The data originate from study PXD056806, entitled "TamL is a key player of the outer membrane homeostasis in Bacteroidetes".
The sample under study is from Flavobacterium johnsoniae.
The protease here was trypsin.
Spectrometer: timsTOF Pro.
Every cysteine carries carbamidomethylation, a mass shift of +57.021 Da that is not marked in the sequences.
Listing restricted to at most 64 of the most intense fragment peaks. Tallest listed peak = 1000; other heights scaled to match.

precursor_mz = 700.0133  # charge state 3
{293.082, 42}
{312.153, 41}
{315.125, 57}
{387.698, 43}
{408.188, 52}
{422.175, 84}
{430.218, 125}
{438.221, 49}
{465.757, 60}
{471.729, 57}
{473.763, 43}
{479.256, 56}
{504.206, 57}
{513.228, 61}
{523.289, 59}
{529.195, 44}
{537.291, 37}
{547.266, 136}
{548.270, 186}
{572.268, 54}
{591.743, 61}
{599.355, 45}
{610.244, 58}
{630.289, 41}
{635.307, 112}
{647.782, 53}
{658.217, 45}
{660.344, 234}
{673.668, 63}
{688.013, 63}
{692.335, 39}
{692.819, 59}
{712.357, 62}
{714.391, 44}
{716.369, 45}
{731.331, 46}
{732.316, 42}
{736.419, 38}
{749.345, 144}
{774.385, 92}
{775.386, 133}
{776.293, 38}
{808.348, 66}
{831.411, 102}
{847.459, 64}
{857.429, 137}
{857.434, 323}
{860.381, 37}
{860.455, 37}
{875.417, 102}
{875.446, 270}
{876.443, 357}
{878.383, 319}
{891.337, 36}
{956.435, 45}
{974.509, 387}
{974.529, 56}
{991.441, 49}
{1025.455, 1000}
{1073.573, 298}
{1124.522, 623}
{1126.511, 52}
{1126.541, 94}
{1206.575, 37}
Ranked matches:
#1 RFENINTVVFENSNEASK - 0.99
PTMs: none
Precursor mass error: +2.6 ppm
Intensity explained: 58%
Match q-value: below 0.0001
Organism: Flavobacterium johnsoniae
Residues the ladder does not order: R1-N4, N14-K18
Identified fragments: 1025.455 y9, 1124.522 y10, 974.509 b8, 878.383 y8, 1073.573 b9, 875.446 b7, 660.344 b5, 548.270 y5, 749.345 y7, 857.429 b7-H2O, 547.266 b4, 635.307 y6, 774.385 b6, 513.228 y9 2+, 438.221 b7 2+, 731.331 y7-H2O, 387.698 b6 2+, 732.316 y7-NH3, 537.291 b9 2+, 860.381 y8-H2O, 1206.575 y11-NH3